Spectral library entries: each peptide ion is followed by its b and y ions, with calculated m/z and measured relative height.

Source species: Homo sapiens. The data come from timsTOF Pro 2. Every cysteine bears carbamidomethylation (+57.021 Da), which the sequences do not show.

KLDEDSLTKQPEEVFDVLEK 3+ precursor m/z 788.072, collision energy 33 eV
488.308 <375> <y4>
579.804 <771> <b10²⁺>
601.283 <840> <b5>
602.808 <792> <y10²⁺>
603.335 <507> <y5>
688.315 <326> <b6>
750.403 <319> <y6>
757.373 <785> <b13²⁺>
801.399 <347> <b7>
849.472 <375> <y7>
902.447 <479> <b8>
987.489 <410> <b17²⁺>
1003.502 <660> <y17²⁺>
1030.542 <604> <b9>
1044.031 <1000> <b18²⁺>
1061.015 <764> <y18²⁺>
1158.600 <625> <b10>
1204.610 <493> <y10>

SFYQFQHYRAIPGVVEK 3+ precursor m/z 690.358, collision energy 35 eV
235.108 <318> <b2>
266.160 <379> <y5²⁺>
276.155 <275> <y2>
371.229 <514> <y7²⁺>
375.224 <428> <y3>
398.171 <471> <b3>
474.292 <332> <y4>
484.798 <839> <y9²⁺>
526.230 <457> <b4>
531.314 <428> <y5>
566.330 <561> <y10²⁺>
628.366 <1000> <y6>
629.294 <379> <b9²⁺>
634.859 <550> <y11²⁺>
664.812 <389> <b10²⁺>
673.298 <254> <b5>
698.888 <661> <y12²⁺>
721.354 <382> <b11²⁺>
772.423 <868> <y13²⁺>
798.391 <257> <b13²⁺>
801.357 <300> <b6>
812.488 <311> <y8>
836.452 <471> <y14²⁺>
847.926 <439> <b14²⁺>
897.460 <357> <b15²⁺>
917.984 <593> <y15²⁺>
938.416 <211> <b7>
961.981 <532> <b16²⁺>
968.589 <200> <y9>
1101.479 <150> <b8>
1268.711 <268> <y11>
1328.617 <293> <b10>
1441.701 <354> <b11>
1543.838 <125> <y13>

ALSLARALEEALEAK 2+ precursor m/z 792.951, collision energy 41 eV
218.150 <1000> <y2>
347.193 <443> <y3>
460.277 <713> <y4>
531.314 <565> <y5>
612.383 <426> <b6>
660.356 <771> <y6>
683.420 <885> <b7>
789.399 <107> <y7>
902.483 <484> <y8>
925.547 <377> <b9>
1054.589 <418> <b10>
1125.626 <926> <b11>
1200.658 <262> <y11>
1238.710 <361> <b12>
1367.753 <615> <b13>
1438.790 <582> <b14>

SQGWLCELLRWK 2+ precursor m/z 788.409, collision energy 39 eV
216.098 <746> <b2>
273.119 <720> <b3>
333.192 <525> <y2>
459.199 <915> <b4>
489.293 <551> <y3>
572.283 <669> <b5>
602.377 <627> <y4>
715.461 <432> <y5>
844.504 <890> <y6>
974.440 <1000> <b8>
1004.535 <297> <y7>
1087.524 <644> <b9>
1117.619 <449> <y8>
1243.625 <365> <b10>
1303.698 <746> <y9>
1360.719 <491> <y10>
1429.704 <398> <b11>

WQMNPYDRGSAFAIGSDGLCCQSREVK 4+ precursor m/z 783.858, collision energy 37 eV
246.181 <548> <y2>
315.145 <400> <b2>
446.186 <411> <b3>
533.742 <469> <y8²⁺>
618.795 <611> <y10²⁺>
653.785 <875> <b11²⁺>
746.416 <274> <y6>
748.335 <834> <y13²⁺>
762.838 <269> <b13²⁺>
804.877 <600> <y14²⁺>
840.396 <246> <y15²⁺>
906.446 <314> <y7>
913.930 <320> <y16²⁺>
977.431 <1000> <b18²⁺>
1066.477 <314> <y8>
1099.526 <269> <y20²⁺>
1179.561 <343> <y9>
1344.119 <526> <y24²⁺>
1495.663 <160> <y13>

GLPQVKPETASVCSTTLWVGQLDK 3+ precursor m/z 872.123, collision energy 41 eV
262.140 <125> <y2>
375.224 <329> <y3>
396.224 <545> <b4>
495.293 <385> <b5>
503.282 <320> <y4>
511.287 <130> <b10²⁺>
530.295 <225> <y9²⁺>
560.304 <693> <y5>
580.819 <610> <y10²⁺>
659.372 <169> <y6>
704.350 <229> <y12²⁺>
727.869 <290> <b14²⁺>
753.885 <506> <y13²⁺>
832.919 <485> <y15²⁺>
845.452 <567> <y7>
849.483 <442> <b8>
885.459 <433> <b17²⁺>
950.531 <212> <b9>
958.536 <416> <y8>
978.498 <1000> <b18²⁺>
996.491 <299> <y18²⁺>
1021.568 <372> <b10>
1056.543 <576> <b20²⁺>
1059.583 <303> <y9>
1060.538 <416> <y19²⁺>
1108.600 <234> <b11>
1110.073 <511> <y20²⁺>
1160.631 <268> <y10>
1207.668 <407> <b12>
1222.628 <493> <y22²⁺>
1247.663 <182> <y11>
1407.694 <195> <y12>
1506.762 <338> <y13>
1664.831 <125> <y15>